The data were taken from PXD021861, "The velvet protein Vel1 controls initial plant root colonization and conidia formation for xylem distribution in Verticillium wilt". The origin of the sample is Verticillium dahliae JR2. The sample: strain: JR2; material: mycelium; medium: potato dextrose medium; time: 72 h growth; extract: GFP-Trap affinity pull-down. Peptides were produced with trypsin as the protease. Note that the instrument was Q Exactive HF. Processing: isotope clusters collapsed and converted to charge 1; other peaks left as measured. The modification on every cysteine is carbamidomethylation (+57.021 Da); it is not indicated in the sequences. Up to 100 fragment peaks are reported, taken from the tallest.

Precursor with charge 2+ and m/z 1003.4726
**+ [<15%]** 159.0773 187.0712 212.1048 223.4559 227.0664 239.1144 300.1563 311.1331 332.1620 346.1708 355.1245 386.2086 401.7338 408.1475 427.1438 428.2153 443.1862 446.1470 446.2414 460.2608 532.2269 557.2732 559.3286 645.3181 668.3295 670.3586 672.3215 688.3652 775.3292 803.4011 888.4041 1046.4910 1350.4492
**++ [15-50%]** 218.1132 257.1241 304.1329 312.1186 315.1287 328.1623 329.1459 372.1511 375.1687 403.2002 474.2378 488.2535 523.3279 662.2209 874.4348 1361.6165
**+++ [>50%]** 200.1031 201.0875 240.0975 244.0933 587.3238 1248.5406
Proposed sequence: VGVM[Oxidation]AITDAGDSDILADQQA
How sure: 98%
Modified residues: oxidation on M4; Chemical formula: C82H136N22O34S; Explained intensity: 74%; Bond coverage: 12 of 19; Taxon: Verticillium dahliae; Observed mass: 2004.931 Da
Ions assigned: y2 (218.1132), y3 (346.1708), y5 (532.2269), y6 (645.3181), b4 (403.2002), b5 (474.2378), b6 (587.3238), b7 (688.3652), b8 (803.4011), b9 (874.4348), b11 (1046.4910), b13 (1248.5406), b14 (1361.6165), y2-H2O (200.1031), y2-NH3 (201.0875), y3-H2O (328.1623), y3-NH3 (329.1459), y4-H2O (443.1862), b7-H2O (670.3586), a5 (446.2414), a6 (559.3286), int(DA-CO) (159.0773), int(DA) (187.0712), int(DQ) (244.0933), int(QQ) (257.1241), int(LAD) (300.1563), int(GVM[Oxidation]) (304.1329), int(ADQ) (315.1287), int(M[Oxidation]AI) (332.1620), int(DQQ) (372.1511), int(GVM[Oxidation]A) (375.1687), int(LADQ) (428.2153)